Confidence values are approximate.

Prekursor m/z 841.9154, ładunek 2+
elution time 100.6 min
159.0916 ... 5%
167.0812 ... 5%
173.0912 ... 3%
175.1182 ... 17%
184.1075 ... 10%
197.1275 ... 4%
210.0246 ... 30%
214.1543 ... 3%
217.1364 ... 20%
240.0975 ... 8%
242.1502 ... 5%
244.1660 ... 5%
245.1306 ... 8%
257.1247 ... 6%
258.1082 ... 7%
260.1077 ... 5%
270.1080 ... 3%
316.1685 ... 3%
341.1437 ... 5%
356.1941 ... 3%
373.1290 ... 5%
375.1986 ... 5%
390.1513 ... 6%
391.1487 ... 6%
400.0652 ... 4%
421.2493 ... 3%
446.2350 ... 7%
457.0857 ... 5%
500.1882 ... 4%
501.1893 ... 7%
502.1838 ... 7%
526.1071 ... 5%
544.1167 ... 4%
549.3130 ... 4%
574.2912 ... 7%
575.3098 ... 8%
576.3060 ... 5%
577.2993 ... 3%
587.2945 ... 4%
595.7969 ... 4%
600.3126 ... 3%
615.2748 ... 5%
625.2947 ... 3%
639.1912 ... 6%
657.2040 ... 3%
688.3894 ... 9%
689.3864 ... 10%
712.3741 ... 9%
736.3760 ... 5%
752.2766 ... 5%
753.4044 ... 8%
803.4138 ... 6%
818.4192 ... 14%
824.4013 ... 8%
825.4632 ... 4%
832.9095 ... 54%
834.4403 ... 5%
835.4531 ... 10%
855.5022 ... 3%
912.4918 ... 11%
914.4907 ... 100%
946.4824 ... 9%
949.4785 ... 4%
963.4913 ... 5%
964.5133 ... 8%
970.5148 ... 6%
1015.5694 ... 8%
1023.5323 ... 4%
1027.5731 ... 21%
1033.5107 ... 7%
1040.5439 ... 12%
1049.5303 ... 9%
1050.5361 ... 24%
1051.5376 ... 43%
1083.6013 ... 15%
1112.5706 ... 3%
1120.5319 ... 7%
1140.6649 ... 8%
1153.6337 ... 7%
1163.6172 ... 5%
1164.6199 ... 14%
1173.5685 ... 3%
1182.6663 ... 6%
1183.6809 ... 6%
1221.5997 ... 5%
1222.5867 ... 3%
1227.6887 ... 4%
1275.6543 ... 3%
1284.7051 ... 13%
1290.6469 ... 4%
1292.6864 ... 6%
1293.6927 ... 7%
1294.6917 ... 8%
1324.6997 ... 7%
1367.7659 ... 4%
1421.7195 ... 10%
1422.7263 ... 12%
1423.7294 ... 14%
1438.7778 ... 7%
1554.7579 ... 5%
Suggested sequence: EASAGNLQSLYQFVR
Confidence: 0.90
Lower-ranked matches: none in contention
Modifications: none | Molecular formula: C74H115N21O24 | Error: -15.5 ppm | Matched intensity: 10% | Order not fixed by the main ion series: E1-A4, G5-N6, F13-V14
Peak labels:
175.1182,y1
421.2493,y3
549.3130,y4
712.3741,y5
825.4632,y6
912.4918,y7
1040.5439,y8
1153.6337,y9
1324.6997,y11
1023.5323,y8-NH3
270.1080,b3-H2O
341.1437,b4-H2O
625.2947,b7-H2O
173.0912,a2
Probable co-eluting peptide: MIAGQVLDINLAAEPK/2 at m/z 841.96, with y2 244.1660, b2 245.1306, b3 316.1685, b6 600.3126, y9 970.5148, y10 1083.6013, y11 1182.6663, y14 1438.7778

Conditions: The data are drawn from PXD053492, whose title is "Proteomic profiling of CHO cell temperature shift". The biological material was derived from Cricetulus griseus. Recorded for this sample: strain: CHO-K1 (monoclonal antibody producing); material: cells; medium: SFM-II; treatment: temperature shift to 31 °C. The enzyme used for digestion was trypsin. Spectra were recorded on Orbitrap Eclipse using HCD fragmentation.